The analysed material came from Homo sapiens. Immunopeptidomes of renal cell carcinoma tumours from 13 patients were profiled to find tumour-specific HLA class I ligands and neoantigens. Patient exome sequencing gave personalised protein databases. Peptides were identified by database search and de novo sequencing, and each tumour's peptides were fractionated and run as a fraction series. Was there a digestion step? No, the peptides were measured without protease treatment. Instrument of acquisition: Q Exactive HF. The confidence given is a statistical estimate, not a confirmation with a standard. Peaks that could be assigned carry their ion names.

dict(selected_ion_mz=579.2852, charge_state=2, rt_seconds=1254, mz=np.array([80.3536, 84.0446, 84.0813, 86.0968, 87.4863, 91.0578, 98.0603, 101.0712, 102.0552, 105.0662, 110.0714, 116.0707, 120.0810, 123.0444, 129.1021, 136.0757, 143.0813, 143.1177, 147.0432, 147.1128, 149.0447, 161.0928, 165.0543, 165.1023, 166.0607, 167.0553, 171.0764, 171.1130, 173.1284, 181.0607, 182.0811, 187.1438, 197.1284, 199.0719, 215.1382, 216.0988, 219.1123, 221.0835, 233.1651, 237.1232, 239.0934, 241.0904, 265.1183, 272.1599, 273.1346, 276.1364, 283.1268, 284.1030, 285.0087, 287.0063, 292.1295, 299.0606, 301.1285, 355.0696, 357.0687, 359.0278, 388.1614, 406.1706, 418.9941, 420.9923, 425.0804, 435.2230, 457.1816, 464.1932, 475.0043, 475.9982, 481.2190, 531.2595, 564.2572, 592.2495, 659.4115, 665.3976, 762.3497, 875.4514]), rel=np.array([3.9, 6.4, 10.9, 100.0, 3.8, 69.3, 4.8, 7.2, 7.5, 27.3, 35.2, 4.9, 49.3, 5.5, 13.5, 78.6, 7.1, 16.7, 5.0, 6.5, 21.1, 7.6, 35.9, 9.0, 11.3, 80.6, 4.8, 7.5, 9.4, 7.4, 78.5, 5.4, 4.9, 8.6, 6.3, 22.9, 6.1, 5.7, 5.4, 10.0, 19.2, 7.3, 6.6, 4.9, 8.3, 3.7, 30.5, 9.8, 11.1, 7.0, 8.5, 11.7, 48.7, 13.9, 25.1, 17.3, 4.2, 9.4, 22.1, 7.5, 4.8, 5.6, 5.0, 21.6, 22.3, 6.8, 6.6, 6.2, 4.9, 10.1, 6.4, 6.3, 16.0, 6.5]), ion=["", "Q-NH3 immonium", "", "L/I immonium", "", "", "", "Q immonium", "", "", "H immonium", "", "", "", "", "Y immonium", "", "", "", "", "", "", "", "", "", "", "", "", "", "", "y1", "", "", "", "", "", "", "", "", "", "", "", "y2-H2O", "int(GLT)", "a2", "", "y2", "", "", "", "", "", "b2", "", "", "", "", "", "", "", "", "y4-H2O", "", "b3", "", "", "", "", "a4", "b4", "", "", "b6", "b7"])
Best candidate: YHYQLGLTY - secure
Mods: none
Formula: C56H76N12O15
Error: +0.5 ppm
Explained intensity: 39%
Backbone bonds with an ion: 6 of 8
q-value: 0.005
Protein match: Superkiller complex protein 3 (SKIC3, Q6PGP7)
Position in protein: 456-464
Species: Homo sapiens